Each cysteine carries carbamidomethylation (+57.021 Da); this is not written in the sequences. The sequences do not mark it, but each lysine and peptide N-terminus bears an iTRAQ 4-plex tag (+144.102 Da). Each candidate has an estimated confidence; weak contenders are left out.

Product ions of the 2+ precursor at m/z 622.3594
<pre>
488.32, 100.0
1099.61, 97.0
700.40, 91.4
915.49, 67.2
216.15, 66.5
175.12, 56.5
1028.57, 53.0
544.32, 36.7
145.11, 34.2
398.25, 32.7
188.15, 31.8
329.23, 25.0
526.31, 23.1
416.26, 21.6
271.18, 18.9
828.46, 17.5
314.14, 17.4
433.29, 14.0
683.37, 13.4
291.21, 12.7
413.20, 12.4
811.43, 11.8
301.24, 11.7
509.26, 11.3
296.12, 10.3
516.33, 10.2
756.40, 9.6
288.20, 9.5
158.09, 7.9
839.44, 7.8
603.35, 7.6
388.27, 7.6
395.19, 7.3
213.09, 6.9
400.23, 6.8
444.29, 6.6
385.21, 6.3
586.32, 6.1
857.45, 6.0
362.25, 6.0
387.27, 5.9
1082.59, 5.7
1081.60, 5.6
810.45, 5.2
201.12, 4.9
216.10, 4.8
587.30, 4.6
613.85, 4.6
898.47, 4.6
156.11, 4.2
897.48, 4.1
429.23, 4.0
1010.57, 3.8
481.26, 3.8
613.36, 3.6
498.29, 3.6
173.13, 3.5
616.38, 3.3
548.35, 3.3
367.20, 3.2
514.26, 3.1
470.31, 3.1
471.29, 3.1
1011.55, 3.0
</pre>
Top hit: ALSQPDTVLR
Conf.: almost certain
Competing matches: none
Modifications: only the fixed ones | Error: -0.9 ppm | Matched intensity: 81% | Cleavages seen: 9 of 9 | Protein: Ribonuclease inhibitor (Rnh1, Q91VI7) | Protein positions: 359-368 | Species: Mus musculus
Identified fragments: 145.11: whole tag, 158.09: y1-17, 173.13: internal-LS-28, 175.12: y1, 188.15: a1, 201.12: internal-LS, 213.09: internal-PD, 216.10: internal-SQ, 216.15: b1, 271.18: y2-17, 288.20: y2, 296.12: internal-PDT-18, 301.24: a2, 314.14: internal-PDT, 329.23: b2, 387.27: y3, 388.27: a3, 398.25: b3-18, 413.20: internal-PDTV, 416.26: b3, 470.31: y4-18, 471.29: y4-17, 488.32: y4, 516.33: a4, 526.31: b4-18, 544.32: b4, 586.32: y5-17, 603.35: y5, 613.36: prec-18^2, 613.85: prec-17^2, 683.37: y6-17, 700.40: y6, 756.40: b6, 810.45: y7-18, 811.43: y7-17, 828.46: y7, 839.44: b7-18, 857.45: b7, 897.48: y8-18, 898.47: y8-17, 915.49: y8, 1010.57: y9-18, 1011.55: y9-17, 1028.57: y9

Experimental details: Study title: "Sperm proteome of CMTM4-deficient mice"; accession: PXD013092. The origin of the sample is Mus musculus. Sample conditions: material: sperm; itraq mix: Cmtm4 knockout and wild type. The digestion used trypsin. Tandem mass spectra were obtained on Q Exactive.